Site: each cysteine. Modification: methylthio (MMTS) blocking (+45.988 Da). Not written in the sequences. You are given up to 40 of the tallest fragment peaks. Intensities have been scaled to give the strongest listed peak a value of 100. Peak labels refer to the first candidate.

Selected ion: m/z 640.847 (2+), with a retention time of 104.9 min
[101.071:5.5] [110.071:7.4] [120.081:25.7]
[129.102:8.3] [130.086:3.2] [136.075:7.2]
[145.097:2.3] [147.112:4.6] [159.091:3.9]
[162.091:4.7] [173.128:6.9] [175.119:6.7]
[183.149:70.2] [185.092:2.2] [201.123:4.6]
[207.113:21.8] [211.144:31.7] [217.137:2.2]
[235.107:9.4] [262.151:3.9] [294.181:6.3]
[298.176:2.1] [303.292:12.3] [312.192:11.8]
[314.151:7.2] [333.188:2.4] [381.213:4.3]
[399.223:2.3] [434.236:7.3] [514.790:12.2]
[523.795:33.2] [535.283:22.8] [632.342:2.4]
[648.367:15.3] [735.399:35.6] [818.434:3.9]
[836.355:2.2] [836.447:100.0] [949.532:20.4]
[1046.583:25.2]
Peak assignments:
175.119  y1 +R
262.151  y2 +S
333.188  y3 +A
434.236  y4 +T
535.283  y5 +T
648.367  y6 +L
735.399  y7 +S
836.447  y8 +T
949.532  y9 +I
1046.583  y10 +P
523.795  y10^2
235.107  b2 +FS
818.434  y8-H2O
514.790  y10-H2O^2
314.151  b3-H2O
207.113  a2
173.128  int SL-CO
183.149  int PI-CO
185.092  int SP
201.123  int SL
211.144  int PI
294.181  int PIT-H2O
298.176  int SPI
312.192  int PIT
399.223  int SPIT
120.081  Imm-F
Putative peptide: FSPITSLTTASR
Conf.: very high
Modifications: none; Backbone bonds with an ion: 10 of 11; Precursor neutral mass: 1279.679 Da; Specificity: one end was not made by the enzyme

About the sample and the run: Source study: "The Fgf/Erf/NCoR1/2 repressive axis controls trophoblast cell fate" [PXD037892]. The sample comes from Mus musculus. Experimental condition: strain: TSGFP trophoblast stem cell line; material: trophoblast stem cells; genotype: Tbl1x-3xFlag overexpression; treatment: PD0325901; dose: 3 µM; extract: anti-FLAG co-immunoprecipitation of nuclear extract, on-bead digest; method: Q Exactive HF. Peptides were produced with trypsin as the protease. The data were collected using HCD fragmentation.